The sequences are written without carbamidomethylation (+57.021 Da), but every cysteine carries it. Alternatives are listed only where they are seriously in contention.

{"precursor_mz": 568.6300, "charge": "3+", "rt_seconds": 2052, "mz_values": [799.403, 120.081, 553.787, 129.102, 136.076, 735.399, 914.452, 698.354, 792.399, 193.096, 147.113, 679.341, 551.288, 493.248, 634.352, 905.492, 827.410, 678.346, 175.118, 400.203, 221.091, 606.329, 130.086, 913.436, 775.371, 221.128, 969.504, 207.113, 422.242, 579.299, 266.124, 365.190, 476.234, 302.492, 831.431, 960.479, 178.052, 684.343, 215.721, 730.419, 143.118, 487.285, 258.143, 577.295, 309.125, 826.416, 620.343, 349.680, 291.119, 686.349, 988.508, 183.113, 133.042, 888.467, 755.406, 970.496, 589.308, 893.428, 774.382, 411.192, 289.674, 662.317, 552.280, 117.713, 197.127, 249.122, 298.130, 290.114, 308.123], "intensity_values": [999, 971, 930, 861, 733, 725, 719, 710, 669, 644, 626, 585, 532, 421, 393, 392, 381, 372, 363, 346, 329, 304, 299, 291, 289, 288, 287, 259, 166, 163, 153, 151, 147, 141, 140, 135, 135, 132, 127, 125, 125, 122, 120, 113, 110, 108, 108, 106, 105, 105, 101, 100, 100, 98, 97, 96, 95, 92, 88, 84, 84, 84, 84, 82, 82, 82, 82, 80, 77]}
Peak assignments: 147.113: y1; 422.242: y3; 551.288: y4; 698.354: y5; 349.680: y5^2; 799.403: y6; 400.203: y6^2; 969.504: y8; 365.190: b3; 493.248: b4; 606.329: b5; 792.399: b7; 905.492: b8; 577.295: b10^2; 129.102: y1-18; 130.086: y1-17; 487.285: y4-64; 634.352: y5-64; 735.399: y6-64; 589.308: b5-17; 774.382: b7-18; 775.371: b7-17; 888.467: b8-17; 988.508: b9-18; 221.128: TF-28 internal; 249.122: TF internal; 266.124: HQ internal; 120.081: F immonium
Candidate: LNHQLEGLTFQ[Deamidated]M[Oxidation]KK - 98%
Chemical formula: C75H122N20O23S | Calculated monoisotopic mass: 1702.8712 Da | Precursor mass error: -1.8 ppm | Matched intensity: 54% | Cleavages seen: 10 of 13 | Protein: Apolipoprotein A-IV (APOA4, P06727) | Organism: Homo sapiens | Observed mass: 1702.868 Da | Residues the ladder does not order: L1-H3, M12-K13

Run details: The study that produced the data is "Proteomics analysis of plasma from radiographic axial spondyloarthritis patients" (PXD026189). Organism of origin: Homo sapiens. Conditions of this sample: material: depleted plasma; treatment: adalimumab; clinical group: axial spondyloarthritis, non-responder. Enzyme: trypsin. Instrument: Q Exactive HF.